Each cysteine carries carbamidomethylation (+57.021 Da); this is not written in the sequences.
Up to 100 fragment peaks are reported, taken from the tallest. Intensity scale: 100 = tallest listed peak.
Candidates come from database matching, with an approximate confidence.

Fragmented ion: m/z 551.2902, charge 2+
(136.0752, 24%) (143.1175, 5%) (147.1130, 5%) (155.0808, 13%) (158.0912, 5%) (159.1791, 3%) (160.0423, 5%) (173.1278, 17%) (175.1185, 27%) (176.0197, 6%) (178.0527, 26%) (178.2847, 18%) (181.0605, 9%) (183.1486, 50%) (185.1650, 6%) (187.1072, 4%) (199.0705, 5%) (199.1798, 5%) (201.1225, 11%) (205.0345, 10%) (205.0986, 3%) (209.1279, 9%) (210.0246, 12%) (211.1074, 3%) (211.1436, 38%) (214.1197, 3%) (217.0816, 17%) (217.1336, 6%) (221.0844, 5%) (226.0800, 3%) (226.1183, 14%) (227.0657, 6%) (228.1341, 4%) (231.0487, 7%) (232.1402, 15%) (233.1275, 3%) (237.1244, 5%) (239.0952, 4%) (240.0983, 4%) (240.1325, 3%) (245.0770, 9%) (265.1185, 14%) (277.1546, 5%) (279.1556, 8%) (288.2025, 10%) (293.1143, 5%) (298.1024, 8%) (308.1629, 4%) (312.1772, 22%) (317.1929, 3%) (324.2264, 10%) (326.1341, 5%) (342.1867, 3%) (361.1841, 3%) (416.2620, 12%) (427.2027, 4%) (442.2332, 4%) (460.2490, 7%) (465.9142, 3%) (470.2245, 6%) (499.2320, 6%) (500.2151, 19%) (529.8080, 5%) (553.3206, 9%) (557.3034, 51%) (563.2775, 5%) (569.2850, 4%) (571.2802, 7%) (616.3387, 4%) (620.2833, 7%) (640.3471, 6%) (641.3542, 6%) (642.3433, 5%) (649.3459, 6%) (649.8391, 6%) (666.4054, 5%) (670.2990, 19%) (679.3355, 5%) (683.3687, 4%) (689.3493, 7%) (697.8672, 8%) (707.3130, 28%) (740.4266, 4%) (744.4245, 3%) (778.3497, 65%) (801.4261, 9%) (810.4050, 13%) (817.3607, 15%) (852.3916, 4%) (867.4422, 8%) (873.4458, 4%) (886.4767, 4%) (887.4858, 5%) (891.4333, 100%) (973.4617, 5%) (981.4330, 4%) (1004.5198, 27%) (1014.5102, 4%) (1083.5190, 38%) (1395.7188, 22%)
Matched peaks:
175.1185,y(1) +R
460.2490,y(4) +GLD
620.2833,y(5) +C
707.3130,y(6) +S
778.3497,y(7) +A
891.4333,y(8) +L
1004.5198,y(9) +L
211.1436,b(2) +PL
324.2264,b(3) +L
158.0912,y(1)-NH3
183.1486,a(2)
Possible identities:
- PLLASCGLDR, probability 0.99
Molecular formula: C46H80N14O15S
Calculated monoisotopic mass: 1100.5648 Da
Cleavages seen: 7 of 9
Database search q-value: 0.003

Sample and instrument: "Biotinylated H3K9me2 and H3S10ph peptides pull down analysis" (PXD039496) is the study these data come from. The sample under study is from Mus musculus. Sample details: strain: EGFP-SSC cell line; material: spermatogonial stem cell lysate; treatment: H3S10ph peptide bait; time: 48 h differentiation co-culture; extract: biotin-streptavidin peptide pull-down, on-bead digest. The sample was digested using trypsin. MS used: Orbitrap Fusion Lumos. Where isotope peaks gave a fragment's charge, it was converted to its singly charged m/z.